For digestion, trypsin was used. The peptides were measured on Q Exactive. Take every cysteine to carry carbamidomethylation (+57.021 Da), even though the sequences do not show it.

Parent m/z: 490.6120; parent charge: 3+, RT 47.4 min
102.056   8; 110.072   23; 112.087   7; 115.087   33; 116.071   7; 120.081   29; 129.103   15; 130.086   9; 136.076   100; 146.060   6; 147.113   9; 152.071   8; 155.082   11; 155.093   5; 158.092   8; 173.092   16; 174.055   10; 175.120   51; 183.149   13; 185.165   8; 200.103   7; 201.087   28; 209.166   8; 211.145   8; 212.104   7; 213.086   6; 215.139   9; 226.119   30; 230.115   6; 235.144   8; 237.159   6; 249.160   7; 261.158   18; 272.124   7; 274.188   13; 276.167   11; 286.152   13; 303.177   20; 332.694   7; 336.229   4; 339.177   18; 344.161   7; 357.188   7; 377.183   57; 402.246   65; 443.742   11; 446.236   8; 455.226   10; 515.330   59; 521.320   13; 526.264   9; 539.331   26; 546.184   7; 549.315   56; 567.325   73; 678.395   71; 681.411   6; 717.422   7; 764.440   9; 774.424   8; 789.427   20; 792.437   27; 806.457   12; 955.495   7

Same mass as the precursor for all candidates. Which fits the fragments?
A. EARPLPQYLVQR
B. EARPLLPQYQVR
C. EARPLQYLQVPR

A, sequence EARPLPQYLVQR. The b and y ions that match come to 12 for A, 6 for B and 4 for C.

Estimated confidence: 0.99
Fragment matches:
175.120,y1
303.177,y2
402.246,y3
515.330,y4
678.395,y5
806.457,y6
201.087,b2
357.188,b3
567.325,b5
332.694,b6++
792.437,b7
955.495,b8
158.092,y1-NH3
286.152,y2-NH3
789.427,y6-NH3
443.742,y7-NH3++
339.177,b3-H2O
549.315,b5-H2O
774.424,b7-H2O
102.056,a1
173.092,a2
539.331,a5
764.440,a7
183.149,int PL-CO
211.145,int PL
226.119,int PQ
112.087,imm(R-NH3)
136.076,imm(Y)